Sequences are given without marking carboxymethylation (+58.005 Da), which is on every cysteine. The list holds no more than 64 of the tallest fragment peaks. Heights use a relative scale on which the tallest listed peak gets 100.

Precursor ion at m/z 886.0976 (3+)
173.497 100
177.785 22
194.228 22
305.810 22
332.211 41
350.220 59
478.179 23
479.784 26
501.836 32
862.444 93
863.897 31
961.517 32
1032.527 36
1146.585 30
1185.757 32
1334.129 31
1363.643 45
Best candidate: HVIPM[+15.9949]NPNTDDLFNAVGDGIVLCK
Conf.: 90%
Next best: none
Mods: oxidation on M5 | Chemical formula: C115H182N30O38S2 | Calculated monoisotopic mass: 2655.2673 Da | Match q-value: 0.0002 | Taxon: Mus musculus | Measured neutral mass: 2655.271 Da
Peak assignments:
332.211  b3-18
350.220  b3
862.444  y8
961.517  y9
1032.527  y10
1146.585  y11
1363.643  b12

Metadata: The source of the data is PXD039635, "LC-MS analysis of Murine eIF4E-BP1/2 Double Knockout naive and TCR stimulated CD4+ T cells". Sample from Mus musculus. Recorded for this sample: material: CD4+ T cells. The sample was digested using trypsin. Source instrument: Orbitrap Fusion.